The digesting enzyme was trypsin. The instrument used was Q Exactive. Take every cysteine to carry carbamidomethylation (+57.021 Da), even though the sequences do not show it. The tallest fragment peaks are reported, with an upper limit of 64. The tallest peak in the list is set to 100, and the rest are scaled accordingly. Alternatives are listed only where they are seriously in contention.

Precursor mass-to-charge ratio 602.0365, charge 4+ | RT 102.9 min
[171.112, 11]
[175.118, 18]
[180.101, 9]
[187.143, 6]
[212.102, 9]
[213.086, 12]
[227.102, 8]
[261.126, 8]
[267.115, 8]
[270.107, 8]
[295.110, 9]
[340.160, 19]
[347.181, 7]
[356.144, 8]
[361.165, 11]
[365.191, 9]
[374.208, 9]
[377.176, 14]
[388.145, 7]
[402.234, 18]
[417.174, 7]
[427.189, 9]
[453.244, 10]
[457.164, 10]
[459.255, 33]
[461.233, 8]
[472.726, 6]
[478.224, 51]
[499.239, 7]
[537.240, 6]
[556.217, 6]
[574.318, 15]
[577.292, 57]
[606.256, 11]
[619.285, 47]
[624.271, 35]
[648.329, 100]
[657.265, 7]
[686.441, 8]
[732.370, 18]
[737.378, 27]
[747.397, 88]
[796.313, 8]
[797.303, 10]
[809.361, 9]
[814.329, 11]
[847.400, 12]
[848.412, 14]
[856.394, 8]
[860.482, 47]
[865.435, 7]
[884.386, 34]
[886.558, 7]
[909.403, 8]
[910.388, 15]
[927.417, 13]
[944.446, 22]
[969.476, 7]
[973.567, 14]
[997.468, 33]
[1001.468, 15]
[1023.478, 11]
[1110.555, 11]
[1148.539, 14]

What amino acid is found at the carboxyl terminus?
K, that is, lysine.

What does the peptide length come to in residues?
Residues: 22.

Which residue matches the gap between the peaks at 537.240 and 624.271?
Delta = 87.031; match: serine (S) (residue mass 87.032).

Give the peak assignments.
619.285 y6, 624.271 b6, 884.386 b8, 459.255 y5, 997.468 b9, 944.446 y9, 402.234 y4, 732.370 y7, 1001.468 y10, 1148.539 y11, 927.417 y9-NH3, 847.400 y8, 1110.555 b10, 606.256 b6-H2O, 361.165 b7++, 365.191 b3, 374.208 internal PYL, 212.102 internal GPG, 856.394 a8, 270.107 internal GPD, 417.174 internal FGPD, 969.476 a9, 347.181 b3-H2O, 499.239 b9++, 537.240 b5, 472.726 y9++

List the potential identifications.
NLHGDSPYLIM[+15.9949]FGPDICGPGTK
Chance of being right: 0.99

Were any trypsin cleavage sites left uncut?
It has none.